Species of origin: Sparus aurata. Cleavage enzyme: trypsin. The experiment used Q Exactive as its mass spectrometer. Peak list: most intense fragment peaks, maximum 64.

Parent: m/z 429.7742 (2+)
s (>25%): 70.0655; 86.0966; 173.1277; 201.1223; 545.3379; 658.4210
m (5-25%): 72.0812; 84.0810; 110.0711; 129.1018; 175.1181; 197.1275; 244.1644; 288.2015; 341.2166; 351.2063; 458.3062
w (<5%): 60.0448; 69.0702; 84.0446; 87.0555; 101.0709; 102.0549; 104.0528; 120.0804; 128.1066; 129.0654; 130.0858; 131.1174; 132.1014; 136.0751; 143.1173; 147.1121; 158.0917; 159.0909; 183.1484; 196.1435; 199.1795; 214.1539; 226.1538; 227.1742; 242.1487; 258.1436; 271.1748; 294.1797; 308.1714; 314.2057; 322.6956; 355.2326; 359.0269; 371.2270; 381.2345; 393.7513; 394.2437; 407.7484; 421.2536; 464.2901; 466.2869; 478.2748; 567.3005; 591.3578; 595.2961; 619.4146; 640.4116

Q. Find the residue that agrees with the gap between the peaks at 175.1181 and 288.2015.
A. Difference 113.0834, in line with leucine or isoleucine (L/I) (residue mass 113.0841).

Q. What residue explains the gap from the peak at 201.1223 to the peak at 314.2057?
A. The separation is 113.0834, consistent with leucine or isoleucine (L/I) at residue mass 113.0841.

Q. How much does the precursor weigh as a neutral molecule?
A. First m/z − 1.00728, then × 2: 857.534 Da.

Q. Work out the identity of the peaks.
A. 175.1181 (y1); 288.2015 (y2); 458.3062 (y4); 545.3379 (y5); 658.4210 (y6); 201.1223 (b2); 314.2057 (b3); 158.0917 (y1-NH3); 271.1748 (y2-NH3); 640.4116 (y6-H2O); 60.0448 (a1); 173.1277 (a2); 199.1795 (int(LL-CO)); 227.1742 (int(LL)); 258.1436 (int(LSG)); 371.2270 (int(LLSG)); 86.0966 (L/I immonium)

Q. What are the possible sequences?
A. SLLSGLIR - 99%

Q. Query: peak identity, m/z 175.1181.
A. m/z 175.1181, ion y1, the last residue (R), charge 1+.